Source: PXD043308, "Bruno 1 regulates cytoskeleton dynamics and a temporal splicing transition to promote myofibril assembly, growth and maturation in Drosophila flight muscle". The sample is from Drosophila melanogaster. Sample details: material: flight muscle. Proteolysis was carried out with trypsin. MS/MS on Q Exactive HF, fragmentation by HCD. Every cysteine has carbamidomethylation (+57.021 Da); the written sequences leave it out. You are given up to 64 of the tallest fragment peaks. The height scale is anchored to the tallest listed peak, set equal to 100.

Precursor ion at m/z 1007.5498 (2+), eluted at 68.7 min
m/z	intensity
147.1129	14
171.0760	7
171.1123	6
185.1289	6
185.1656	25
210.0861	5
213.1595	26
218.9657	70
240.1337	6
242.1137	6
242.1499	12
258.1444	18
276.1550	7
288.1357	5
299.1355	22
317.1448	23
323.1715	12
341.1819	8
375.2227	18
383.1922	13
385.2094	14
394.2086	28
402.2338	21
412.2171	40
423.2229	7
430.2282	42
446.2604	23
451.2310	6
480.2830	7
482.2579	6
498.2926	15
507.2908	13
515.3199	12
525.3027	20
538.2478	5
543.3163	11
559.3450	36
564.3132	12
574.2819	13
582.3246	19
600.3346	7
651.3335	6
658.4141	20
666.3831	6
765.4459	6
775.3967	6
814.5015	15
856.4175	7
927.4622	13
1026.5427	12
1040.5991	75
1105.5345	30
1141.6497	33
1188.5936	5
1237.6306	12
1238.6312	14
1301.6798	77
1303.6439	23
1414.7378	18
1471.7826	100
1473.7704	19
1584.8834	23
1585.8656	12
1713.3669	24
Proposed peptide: LGSTAIGICTPEGVVLAVEK
Posterior probability: 99%
PTMs: only the fixed ones | Elemental formula: C88H152N22O29S | Calculated monoisotopic mass: 2013.0816 Da | Mass error: +1.7 ppm | Bonds covered: 15 of 19 | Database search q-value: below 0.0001
Annotation: y1 at 147.1129; b2 at 171.1123; internal AI at 185.1289; internal VL-28 at 185.1656; internal VL at 213.1595; b3-18 at 240.1337; internal AIG at 242.1499; b3 at 258.1444; y2 at 276.1550; internal GSTA at 317.1448; b4-18 at 341.1819; y3 at 375.2227; internal PEGV at 383.1922; internal EGVV at 385.2094; a5 at 402.2338; b5-18 at 412.2171; b5 at 430.2282; y4 at 446.2604; internal PEGVV at 482.2579; a6 at 515.3199; b6-18 at 525.3027; b6 at 543.3163; y5 at 559.3450; b7-18 at 582.3246; b7 at 600.3346; y12^2 at 651.3335; y6 at 658.4141; y8 at 814.5015; y10 at 1040.5991; y11 at 1141.6497; y12 at 1301.6798; y14 at 1471.7826; y15 at 1584.8834